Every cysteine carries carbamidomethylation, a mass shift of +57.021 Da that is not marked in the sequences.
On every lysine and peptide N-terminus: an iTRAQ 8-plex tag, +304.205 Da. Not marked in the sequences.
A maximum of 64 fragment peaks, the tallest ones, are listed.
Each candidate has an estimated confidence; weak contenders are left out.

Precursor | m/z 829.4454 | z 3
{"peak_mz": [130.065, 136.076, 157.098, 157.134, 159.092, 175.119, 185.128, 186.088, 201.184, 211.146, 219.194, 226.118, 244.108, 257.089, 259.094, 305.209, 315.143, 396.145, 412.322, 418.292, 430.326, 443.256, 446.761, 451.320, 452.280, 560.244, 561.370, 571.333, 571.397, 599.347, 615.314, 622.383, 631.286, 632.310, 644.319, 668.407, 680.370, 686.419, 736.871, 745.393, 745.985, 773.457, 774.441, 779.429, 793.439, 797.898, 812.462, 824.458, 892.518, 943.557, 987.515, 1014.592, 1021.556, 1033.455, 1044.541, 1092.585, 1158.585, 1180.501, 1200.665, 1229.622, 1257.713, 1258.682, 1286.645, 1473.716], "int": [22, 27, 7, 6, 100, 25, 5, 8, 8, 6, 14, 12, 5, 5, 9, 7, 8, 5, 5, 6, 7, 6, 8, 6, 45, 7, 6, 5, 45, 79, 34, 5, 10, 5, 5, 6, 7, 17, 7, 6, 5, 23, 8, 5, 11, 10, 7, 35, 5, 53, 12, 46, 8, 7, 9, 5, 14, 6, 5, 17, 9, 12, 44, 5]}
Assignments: y_1 175.119, y_5 571.397, y_6 686.419, y_7 773.457, y_9 943.557, y_10 1014.592, y_11 1200.665, b_1 452.280, b_2 599.347, b_4 824.458, b_5 987.515, b_6 1044.541, b_7 1158.585, b_8 1229.622, b_9 1286.645, y_8-H2O 812.462, a_3 668.407, internal-AL-CO 157.134, internal-AL 185.128, internal-NA 186.088, internal-PQ 226.118, internal-GW 244.108, internal-AGW 315.143, internal-PQYGN 560.244, internal-PQYGNA 631.286, imm Y 136.076, imm W 159.092
Top hit: FFPQYGNAGWALGSN(deam)GLLLR
Confidence in the match: 99%
Mass error: +3.3 ppm
Intensity explained: 69%
Bonds covered: 14 of 19
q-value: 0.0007
Protein's organism: Phaeodactylum tricornutum
Observed mass: 2485.314 Da
Order not shown by the fragments: P3-Q4, L12-G13, G16-L19

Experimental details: Taxonomy: Phaeodactylum tricornutum. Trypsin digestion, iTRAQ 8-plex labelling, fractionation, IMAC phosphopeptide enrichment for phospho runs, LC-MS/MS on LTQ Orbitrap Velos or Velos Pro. Recorded for this sample: material: cells. The protease used was trypsin. The mass spectrometer used for acquisition was LTQ Orbitrap Velos.